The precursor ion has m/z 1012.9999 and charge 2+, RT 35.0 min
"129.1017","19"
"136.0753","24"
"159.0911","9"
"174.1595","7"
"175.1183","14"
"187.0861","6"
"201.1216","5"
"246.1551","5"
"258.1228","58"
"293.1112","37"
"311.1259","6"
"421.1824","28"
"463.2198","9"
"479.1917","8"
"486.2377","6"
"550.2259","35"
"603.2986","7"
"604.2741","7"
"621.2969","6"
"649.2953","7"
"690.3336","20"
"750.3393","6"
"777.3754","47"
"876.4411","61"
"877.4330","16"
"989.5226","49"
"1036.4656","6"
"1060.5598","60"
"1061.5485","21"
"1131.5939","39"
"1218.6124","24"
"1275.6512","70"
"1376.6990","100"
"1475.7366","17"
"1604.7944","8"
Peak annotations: 175.1183 (y1 +R), 246.1551 (y2 +A), 603.2986 (y5 +EEV), 690.3336 (y6 +S), 777.3754 (y7 +S), 876.4411 (y8 +V), 989.5226 (y9 +I), 1060.5598 (y10 +A), 1131.5939 (y11 +A), 1218.6124 (y12 +S), 1275.6512 (y13 +G), 1376.6990 (y14 +T), 1604.7944 (y16 +EV), 258.1228 (b2 +AW), 421.1824 (b3 +Y), 550.2259 (b4 +E), 649.2953 (b5 +V), 750.3393 (b6 +T), 1036.4656 (b10), 621.2969 (a5), 201.1216 (int. VT), 293.1112 (int. YE), 479.1917 (int. WYE), 136.0753 (Imm-Y), 159.0911 (Imm-W)
What it could be:
1. AWYEVTGSAAIVSSEEVAR: 0.99
Elemental formula: C89H137N23O31
Monoisotopic mass: 2023.9851 Da
Bonds covered: 15 of 18
Protein: Flagellar protein FlgT (VC_2208, Q9KPZ9)
Neutral mass: 2023.985 Da
Cleavage: one end was not made by the enzyme
Order taken from the database: A1-W2, E15-V17

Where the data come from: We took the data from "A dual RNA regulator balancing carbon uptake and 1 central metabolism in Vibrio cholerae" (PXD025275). The sample comes from Vibrio cholerae O1 biovar El Tor str. N16961. Conditions of this sample: material: cell lysate immunoprecipitate; genotype: wild type with empty vector control; treatment: anti-FLAG pull-down; medium: LB; time: mid-log phase. Cleavage enzyme: trypsin. Fragmentation by HCD; spectra measured on Q Exactive Plus.